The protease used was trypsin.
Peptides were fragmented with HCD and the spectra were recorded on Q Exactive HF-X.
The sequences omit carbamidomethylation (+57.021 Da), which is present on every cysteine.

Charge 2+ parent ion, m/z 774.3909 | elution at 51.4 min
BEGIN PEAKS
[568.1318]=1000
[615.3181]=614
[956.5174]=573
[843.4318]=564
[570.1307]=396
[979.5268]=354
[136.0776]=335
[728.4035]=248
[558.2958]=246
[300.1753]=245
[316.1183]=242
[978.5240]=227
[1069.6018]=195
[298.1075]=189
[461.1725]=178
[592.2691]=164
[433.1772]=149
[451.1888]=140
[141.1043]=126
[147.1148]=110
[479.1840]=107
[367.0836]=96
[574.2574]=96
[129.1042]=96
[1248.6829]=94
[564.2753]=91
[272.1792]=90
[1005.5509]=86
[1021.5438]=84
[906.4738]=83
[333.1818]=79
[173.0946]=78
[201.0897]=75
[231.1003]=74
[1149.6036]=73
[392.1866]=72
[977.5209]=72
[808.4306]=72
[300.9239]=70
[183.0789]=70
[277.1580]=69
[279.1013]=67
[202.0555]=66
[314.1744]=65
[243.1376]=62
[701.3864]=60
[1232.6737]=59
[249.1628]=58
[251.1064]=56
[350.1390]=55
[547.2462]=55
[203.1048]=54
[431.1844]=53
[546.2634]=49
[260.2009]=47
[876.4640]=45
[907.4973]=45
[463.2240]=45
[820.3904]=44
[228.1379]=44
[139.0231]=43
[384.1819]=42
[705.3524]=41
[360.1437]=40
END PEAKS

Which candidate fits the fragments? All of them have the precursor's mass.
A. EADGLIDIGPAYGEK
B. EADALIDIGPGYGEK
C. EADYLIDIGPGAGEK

The answer is EADYLIDIGPGAGEK, option C.

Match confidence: 99%
Explained peaks:
147.1148: y1
333.1818: y3
558.2958: y6
615.3181: y7
728.4035: y8
843.4318: y9
956.5174: y10
1069.6018: y11
1232.6737: y12
201.0897: b2
316.1183: b3
479.1840: b4
592.2691: b5
705.3524: b6
820.3904: b7
129.1042: y1-H2O
183.0789: b2-H2O
298.1075: b3-H2O
461.1725: b4-H2O
574.2574: b5-H2O
173.0946: a2
451.1888: a4
564.2753: a5
249.1628: YL-CO internal
251.1064: DY-CO internal
277.1580: YL internal
279.1013: DY internal
350.1390: ADY internal
392.1866: DYL internal
463.2240: ADYL internal
136.0776: imm Y
Apparently also in the isolation window: IWVQNVNYDGVIK [z=2] - y2 260.2009, b2 300.1753, y7 808.4306, y8 907.4973, y9 1021.5438, y10 1149.6036, y11 1248.6829